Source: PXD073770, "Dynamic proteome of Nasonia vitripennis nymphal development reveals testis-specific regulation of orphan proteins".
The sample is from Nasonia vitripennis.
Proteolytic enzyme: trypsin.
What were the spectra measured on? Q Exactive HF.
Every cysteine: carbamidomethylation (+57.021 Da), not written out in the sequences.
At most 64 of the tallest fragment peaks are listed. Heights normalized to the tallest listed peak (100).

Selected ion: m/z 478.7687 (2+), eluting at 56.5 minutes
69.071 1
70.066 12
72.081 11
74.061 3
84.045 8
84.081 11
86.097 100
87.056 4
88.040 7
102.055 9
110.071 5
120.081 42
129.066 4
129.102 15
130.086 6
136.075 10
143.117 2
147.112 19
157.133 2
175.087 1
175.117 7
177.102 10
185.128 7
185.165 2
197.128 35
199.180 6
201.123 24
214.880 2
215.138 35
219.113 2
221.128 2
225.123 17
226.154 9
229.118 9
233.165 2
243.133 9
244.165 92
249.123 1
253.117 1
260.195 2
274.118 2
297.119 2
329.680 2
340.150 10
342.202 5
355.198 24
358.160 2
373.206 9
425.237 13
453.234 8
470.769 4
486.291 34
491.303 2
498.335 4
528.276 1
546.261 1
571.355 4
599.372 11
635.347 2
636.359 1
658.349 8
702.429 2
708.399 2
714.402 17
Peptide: ELDILEPK
Assignment confidence: near certain
PTMs: none
Elemental formula: C43H73N9O15
Calculated mass: 955.5226 Da
Precursor error: +0.2 ppm
Share of listed intensity explained: 70%
Bond coverage: 6 of 7
Source protein: 26S proteasome non-ATPase regulatory subunit 2 (A0A7M7G7S1)
Position in protein: 308-315
Taxon: Nasonia vitripennis
Measured neutral mass: 955.523 Da
Order not shown by the fragments: E1-L2
Assigned peaks: immonium L/I 86.10, y2 244.17, a2 215.14, y4 486.29, y3-H2O 355.20, int(LD-CO) 201.12, y1 147.11, b2-H2O 225.12, y6 714.40, y1-H2O 129.10, immonium P 70.07, immonium K-NH3 84.08, y5 599.37, b3-H2O 340.15, b2 243.13, y2-H2O 226.15, int(LD) 229.12, a1 102.06, y3 373.21, immonium E-H2O 84.05, b4-H2O 453.23, immonium D 88.04, y1-NH3 130.09, int(LDI) 342.20, b3 358.16